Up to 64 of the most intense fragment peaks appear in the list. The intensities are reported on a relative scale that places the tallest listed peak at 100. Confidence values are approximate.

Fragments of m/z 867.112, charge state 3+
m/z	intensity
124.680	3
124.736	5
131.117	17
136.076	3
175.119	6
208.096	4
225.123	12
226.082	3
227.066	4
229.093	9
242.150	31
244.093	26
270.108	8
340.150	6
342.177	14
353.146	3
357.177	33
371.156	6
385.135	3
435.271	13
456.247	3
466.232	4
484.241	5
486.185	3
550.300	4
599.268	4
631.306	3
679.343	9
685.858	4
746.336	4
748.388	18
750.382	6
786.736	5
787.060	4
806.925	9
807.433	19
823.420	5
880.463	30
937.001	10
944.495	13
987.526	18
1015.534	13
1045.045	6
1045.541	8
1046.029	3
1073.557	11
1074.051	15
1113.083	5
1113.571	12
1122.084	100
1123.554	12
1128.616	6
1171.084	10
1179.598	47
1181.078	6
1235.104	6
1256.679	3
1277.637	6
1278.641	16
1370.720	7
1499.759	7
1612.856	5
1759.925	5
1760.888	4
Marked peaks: 175.119 [y1]; 225.123 [b2-NH3]; 242.150 [b2]; 244.093 [internal-QD]; 270.108 [internal-DPG]; 340.150 [b3-NH3]; 357.177 [b3]; 371.156 [internal-PGDT]; 385.135 [internal-DPGD]; 435.271 [y3]; 484.241 [internal-PGDTI]; 550.300 [y4]; 631.306 [internal-PGDTIF]; 679.343 [y5]; 685.858 [y11 2+]; 748.388 [y19 3+]; 750.382 [y12 2+]; 786.736 [y20 3+]; 806.925 [y13 2+]; 807.433 [y6]; 880.463 [y14 2+]; 937.001 [y15 2+]; 944.495 [y7]; 987.526 [y16 2+]; 1015.534 [y8]; 1045.045 [y17 2+]; 1045.541 [y17 2+ M+1]; 1073.557 [y18 2+]; 1074.051 [y18 2+ M+1]; 1113.083 [y19-H2O 2+]; 1113.571 [y19-NH3 2+]; 1122.084 [y19 2+]; 1128.616 [y9]; 1171.084 [y20-NH3 2+]; 1179.598 [y20 2+]; 1235.104 [y21-NH3 2+]; 1256.679 [y10]; 1370.720 [y11]; 1499.759 [y12]; 1612.856 [y13]; 1759.925 [y14]
Match: IQDPGDTIFLENQLAHKEDFIR - near certain
Formula: C116H179N31O37; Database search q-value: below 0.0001; Protein match: DNA-directed RNA polymerase subunit beta' (rpoC, F0RA29); Protein positions: 1268-1289

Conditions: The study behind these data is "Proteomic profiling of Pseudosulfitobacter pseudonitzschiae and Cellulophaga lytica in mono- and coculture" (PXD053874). Species listed for the study: Cellulophaga lytica and Pseudosulfitobacter pseudonitzschiae. Experimental condition: material: cells from agar colonies; medium: RMAR agar (1.2% agar). Digest: trypsin. Spectra were recorded on Orbitrap Exploris 480 using HCD fragmentation.